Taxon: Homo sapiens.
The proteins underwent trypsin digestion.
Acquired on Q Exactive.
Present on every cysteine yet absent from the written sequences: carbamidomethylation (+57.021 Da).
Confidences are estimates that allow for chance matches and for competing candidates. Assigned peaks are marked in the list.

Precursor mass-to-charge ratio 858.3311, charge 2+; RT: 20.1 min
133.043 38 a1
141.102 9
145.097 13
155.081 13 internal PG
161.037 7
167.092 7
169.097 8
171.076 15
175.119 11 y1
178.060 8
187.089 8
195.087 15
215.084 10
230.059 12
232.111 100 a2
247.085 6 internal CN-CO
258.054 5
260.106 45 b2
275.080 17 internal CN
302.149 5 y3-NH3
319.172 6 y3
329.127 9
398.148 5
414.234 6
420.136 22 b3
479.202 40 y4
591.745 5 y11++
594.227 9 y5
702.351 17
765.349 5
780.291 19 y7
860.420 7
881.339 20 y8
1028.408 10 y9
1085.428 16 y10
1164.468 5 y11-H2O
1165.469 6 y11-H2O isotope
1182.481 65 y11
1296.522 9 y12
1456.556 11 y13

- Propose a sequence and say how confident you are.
  CVCNPGFTGEDCGSR
Confidence: 0.99

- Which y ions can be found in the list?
  y1, y3, y4, y5, y7, y8, y9, y10, y11, y12 and y13.

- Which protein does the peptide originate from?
  Tenascin-X (TNXB, P22105), residues 512 to 526.